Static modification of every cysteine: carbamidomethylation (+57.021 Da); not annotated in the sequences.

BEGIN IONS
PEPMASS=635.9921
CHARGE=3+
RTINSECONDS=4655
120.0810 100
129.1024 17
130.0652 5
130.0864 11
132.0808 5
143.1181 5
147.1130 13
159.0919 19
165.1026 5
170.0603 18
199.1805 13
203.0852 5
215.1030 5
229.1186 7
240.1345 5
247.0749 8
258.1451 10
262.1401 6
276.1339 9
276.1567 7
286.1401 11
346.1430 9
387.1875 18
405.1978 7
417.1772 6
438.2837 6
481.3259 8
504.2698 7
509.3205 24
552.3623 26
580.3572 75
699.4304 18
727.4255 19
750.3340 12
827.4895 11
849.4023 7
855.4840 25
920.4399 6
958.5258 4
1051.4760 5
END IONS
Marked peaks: y1 +K at 147.1130 | y2 +E at 276.1567 | y3 +E at 405.1978 | y4 +V at 504.2698 | y6 +DM at 750.3340 | y7 +V at 849.4023 | y8 +A at 920.4399 | y9 +M at 1051.4760 | b4 at 438.2837 | b5 +A at 509.3205 | b6 +A at 580.3572 | b7 +F at 727.4255 | b8 +Q at 855.4840 | y1-H2O at 129.1024 | y1-NH3 at 130.0864 | y2-H2O at 258.1451 | y3-H2O at 387.1875 | a5 at 481.3259 | a6 at 552.3623 | a7 at 699.4304 | a8 at 827.4895 | internal-MA at 203.0852 | internal-VD at 215.1030 | internal-VE at 229.1186 | internal-PAA at 240.1345 | internal-DM at 247.0749 | internal-FQ at 276.1339 | internal-AVD at 286.1401 | internal-VDM at 346.1430 | internal-MAVD at 417.1772 | imm(F) at 120.0810
Leading candidate: RLPAAAFQMAVDMVEEK - very high, 99%
Molecular formula: C83H136N22O25S2
Theoretical neutral mass: 1904.9488 Da
Share of listed intensity explained: 86%
Bonds covered: 12 of 16
Species: Treponema denticola
Precursor neutral mass: 1904.954 Da

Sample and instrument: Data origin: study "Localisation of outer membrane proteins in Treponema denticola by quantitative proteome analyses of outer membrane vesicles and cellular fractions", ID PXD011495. Origin (species): Treponema denticola ATCC 35405. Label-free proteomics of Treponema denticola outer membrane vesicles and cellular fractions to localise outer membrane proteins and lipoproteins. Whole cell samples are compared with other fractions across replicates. Sample conditions: strain: ATCC 35405. Enzyme: trypsin. Fragmentation was carried out by HCD, with Q Exactive as the instrument.